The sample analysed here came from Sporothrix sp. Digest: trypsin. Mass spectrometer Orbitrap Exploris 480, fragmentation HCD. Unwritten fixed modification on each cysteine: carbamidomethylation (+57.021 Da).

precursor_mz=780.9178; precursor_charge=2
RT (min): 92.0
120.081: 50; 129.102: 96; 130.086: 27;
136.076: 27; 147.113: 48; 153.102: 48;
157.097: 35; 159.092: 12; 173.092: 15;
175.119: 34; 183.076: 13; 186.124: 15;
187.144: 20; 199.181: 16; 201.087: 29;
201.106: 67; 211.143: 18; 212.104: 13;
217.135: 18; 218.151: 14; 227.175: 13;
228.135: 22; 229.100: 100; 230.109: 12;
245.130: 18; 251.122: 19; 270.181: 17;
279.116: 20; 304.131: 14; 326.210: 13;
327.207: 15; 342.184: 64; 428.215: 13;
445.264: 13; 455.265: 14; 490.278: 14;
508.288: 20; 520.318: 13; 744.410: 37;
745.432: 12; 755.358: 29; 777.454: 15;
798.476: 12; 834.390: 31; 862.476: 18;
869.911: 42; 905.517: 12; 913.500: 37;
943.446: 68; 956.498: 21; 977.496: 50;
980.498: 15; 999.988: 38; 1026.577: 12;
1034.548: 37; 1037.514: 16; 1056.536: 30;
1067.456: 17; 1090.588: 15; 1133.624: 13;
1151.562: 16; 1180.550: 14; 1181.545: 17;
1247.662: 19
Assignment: EAINVEQAFEVIAK
Certainty: 99%
Other candidates: none in contention
Calculated mass: 1559.8195 Da; Precursor mass error: +1.0 ppm; Matched intensity: 24%; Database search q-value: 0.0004; Observed mass: 1559.821 Da; Order not shown by the fragments: E1-A2, A8-I12
Peaks accounted for:
  120.08 F immonium
  129.10 y1-18
  130.09 y1-17
  147.11 y1
  173.09 a2
  183.08 b2-18
  201.09 b2
  218.15 y2
  428.22 b4
  777.45 y7
  905.52 y8
  1034.55 y9
  1133.62 y10
  1247.66 y11